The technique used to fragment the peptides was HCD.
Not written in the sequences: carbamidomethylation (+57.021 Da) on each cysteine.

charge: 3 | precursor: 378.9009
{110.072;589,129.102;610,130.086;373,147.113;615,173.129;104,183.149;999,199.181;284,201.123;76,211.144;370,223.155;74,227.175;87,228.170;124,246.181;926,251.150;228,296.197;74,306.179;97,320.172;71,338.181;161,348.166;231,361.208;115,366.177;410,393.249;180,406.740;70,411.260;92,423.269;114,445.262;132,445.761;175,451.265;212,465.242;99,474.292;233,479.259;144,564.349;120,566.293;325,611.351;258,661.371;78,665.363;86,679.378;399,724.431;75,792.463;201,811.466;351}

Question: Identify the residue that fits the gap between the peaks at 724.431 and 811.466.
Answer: A residue mass of 87.032, that of serine (S), matches the observed gap of 87.035.

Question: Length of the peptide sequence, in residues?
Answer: 10 amino acid residues.

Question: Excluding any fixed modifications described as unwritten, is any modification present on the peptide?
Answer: No, nothing to report.

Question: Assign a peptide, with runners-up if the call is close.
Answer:
  PLLSLHLDVK (99%)

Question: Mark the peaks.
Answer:
147.11,y1 +K
246.18,y2 +V
361.21,y3 +D
474.29,y4 +L
611.35,y5 +H
306.18,y5(2+)
724.43,y6 +L
811.47,y7 +S
211.14,b2 +PL
411.26,b4 +LS
445.26,b8(2+)
129.10,y1-H2O
130.09,y1-NH3
228.17,y2-H2O
393.25,b4-H2O
183.15,a2
173.13,internal LS-CO
199.18,internal LL-CO
201.12,internal LS
223.16,internal LH-CO
227.18,internal LL
251.15,internal LH
320.17,internal SLH-H2O
338.18,internal SLH
366.18,internal HLD
451.27,internal LSLH
465.24,internal HLDV
479.26,internal LHLD
110.07,Imm-H

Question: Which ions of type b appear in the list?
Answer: b2, b4 and b8.

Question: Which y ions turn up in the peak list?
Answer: y1, y2, y3, y4, y5, y6 and y7.